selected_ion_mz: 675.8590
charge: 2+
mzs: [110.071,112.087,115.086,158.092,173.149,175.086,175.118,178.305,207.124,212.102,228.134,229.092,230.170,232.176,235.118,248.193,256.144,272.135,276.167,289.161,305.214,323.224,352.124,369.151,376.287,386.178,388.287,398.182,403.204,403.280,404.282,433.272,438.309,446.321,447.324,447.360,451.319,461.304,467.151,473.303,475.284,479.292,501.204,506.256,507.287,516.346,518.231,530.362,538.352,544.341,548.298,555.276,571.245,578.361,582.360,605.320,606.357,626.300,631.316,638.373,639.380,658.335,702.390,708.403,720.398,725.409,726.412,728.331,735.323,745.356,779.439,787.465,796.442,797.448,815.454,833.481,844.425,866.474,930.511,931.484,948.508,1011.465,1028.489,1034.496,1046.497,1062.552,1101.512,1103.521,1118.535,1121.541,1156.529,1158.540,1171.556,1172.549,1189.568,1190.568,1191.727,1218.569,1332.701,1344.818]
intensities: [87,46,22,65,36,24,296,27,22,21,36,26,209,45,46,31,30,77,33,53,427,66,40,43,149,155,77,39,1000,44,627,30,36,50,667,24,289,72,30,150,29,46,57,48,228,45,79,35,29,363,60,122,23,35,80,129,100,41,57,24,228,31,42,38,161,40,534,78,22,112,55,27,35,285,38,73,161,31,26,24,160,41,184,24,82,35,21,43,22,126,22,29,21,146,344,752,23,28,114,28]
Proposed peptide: [TMTpro]-W[Oxidation]VNLDNNR [0.90]
Modifications: a TMTpro tag on the N-terminus and oxidation on W1; Chemical formula: C52[13C]7H92N16[15N]2O18; Calculated monoisotopic mass: 1349.7013 Da; Precursor mass error: +1.6 ppm; Explained intensity: 32%; Backbone bonds with an ion: 7 of 7; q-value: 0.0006; Source protein: Prolargin (Prelp, Q9JK53); Protein positions: 126-133; Measured neutral mass: 1349.703 Da
Ions assigned:
175.118	y1
289.161	y2
403.204	y3
518.231	y4
631.316	y5
745.356	y6
844.425	y7
507.287	b1
606.357	b2
720.398	b3
833.481	b4
948.508	b5
1062.552	b6
158.092	y1-NH3
272.135	y2-NH3
386.178	y3-NH3
501.204	y4-NH3
728.331	y6-NH3
702.390	b3-H2O
931.484	b5-NH3
479.292	a1
578.361	a2
112.087	imm R-NH3
305.214	whole tag

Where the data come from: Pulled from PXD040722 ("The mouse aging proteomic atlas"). In terms of species, the sample is from Mus musculus. Experimental condition: strain: C57BL/6J; genotype: wild type; mixed in run: ages 6, 15, 24 and 30 months. The protease here was trypsin. Instrument | Orbitrap Fusion Lumos.